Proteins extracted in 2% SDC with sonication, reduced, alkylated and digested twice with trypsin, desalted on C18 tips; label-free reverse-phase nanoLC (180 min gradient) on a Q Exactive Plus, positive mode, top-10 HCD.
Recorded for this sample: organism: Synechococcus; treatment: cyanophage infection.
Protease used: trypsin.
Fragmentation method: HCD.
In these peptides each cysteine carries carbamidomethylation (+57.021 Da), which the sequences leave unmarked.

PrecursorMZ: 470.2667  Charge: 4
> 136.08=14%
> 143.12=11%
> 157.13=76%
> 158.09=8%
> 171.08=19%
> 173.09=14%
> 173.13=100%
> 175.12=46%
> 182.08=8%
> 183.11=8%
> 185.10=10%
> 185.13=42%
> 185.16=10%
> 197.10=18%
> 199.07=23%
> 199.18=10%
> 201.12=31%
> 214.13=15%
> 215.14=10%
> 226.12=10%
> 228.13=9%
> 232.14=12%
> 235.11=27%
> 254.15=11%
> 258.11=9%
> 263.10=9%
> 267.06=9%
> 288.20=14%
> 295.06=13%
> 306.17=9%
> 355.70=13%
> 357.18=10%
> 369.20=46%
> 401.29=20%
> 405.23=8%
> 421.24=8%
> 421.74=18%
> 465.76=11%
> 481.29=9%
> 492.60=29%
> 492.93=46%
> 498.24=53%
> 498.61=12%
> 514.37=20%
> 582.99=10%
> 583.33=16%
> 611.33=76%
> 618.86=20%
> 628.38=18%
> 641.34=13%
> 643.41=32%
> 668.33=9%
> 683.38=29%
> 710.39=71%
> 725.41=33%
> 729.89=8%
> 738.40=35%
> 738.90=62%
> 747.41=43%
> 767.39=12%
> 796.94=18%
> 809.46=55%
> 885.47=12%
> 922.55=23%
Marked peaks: 157.13: a2 | 158.09: y1-NH3 | 173.09: AT internal | 173.13: TV-CO internal | 175.12: y1 | 183.11: TV-H2O internal | 185.10: y3(2+) | 185.13: b2 | 201.12: TV internal | 214.13: y2-H2O | 228.13: VQ internal | 232.14: y2 | 258.11: QE internal | 306.17: y5(2+) | 355.70: y6(2+) | 357.18: VQE internal | 369.20: y3 | 405.23: y7(2+) | 465.76: precursor-H2O(4+) | 498.24: y4 | 498.61: y13(3+) | 611.33: y5 | 618.86: y11(2+) | 683.38: y12(2+) | 710.39: y6 | 738.40: y13-H2O(2+) | 738.90: y13-NH3(2+) | 747.41: y13(2+) | 796.94: y14(2+) | 809.46: y7 | 922.55: y8
Leading candidate: LATVQEADKIVVLEHGR [0.99]
PTMs: none
Mass error: +0.3 ppm
Explained intensity: 65%
Backbone bonds with an ion: 13 of 16
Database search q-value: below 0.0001
Order not shown by the fragments: L1-A2, A7-K9